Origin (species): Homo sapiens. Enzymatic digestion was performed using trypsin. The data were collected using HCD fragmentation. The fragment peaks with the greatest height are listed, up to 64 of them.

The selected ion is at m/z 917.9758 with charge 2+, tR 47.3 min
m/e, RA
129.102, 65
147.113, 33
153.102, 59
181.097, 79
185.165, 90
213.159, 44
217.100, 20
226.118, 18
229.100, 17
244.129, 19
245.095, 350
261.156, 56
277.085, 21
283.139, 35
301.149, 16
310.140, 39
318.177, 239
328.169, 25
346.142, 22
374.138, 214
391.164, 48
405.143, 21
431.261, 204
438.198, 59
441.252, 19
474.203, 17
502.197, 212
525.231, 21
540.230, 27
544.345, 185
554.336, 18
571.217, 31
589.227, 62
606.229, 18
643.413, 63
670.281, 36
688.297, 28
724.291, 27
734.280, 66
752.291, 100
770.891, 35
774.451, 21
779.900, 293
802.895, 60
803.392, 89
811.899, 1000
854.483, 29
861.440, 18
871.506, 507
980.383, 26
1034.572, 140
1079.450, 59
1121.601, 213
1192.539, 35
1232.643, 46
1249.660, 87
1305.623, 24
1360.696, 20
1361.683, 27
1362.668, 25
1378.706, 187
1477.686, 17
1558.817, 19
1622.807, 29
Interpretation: IVPM[Oxidation]EQSYPMVLLGNK
Assignment confidence: confident
Modified residues: oxidation on M4; Calculated monoisotopic mass: 1833.9369 Da; Error: +0.1 ppm; Intensity explained: 85%; Backbone bonds with an ion: 14 of 15; Protein's organism: Homo sapiens; Measured neutral mass: 1833.937 Da; Residues the ladder does not order: P3-M4
Peak labels: 147.11: y1; 261.16: y2; 318.18: y3; 431.26: y4; 544.35: y5; 643.41: y6; 774.45: y7; 871.51: y8; 1034.57: y9; 1121.60: y10; 1249.66: y11; 1378.71: y12; 811.90: y14++; 861.44: y15++; 213.16: b2; 1192.54: b10; 129.10: y1-H2O; 244.13: y2-NH3; 301.15: y3-NH3; 854.48: y8-NH3; 1232.64: y11-NH3; 1360.70: y12-H2O; 1361.68: y12-NH3; 779.90: y14-CH4SO++; 802.90: y14-H2O++; 803.39: y14-NH3++; 185.17: a2; 217.10: internal PM[Oxidation]-CO; 229.10: internal PM; 245.10: internal PM[Oxidation]; 277.09: internal M[Oxidation]E; 328.17: internal PMV; 374.14: internal PM[Oxidation]E; 405.14: internal M[Oxidation]EQ; 441.25: internal PMVL; 502.20: internal PM[Oxidation]EQ; 554.34: internal PMVLL; 589.23: internal PM[Oxidation]EQS; 752.29: internal PM[Oxidation]EQSY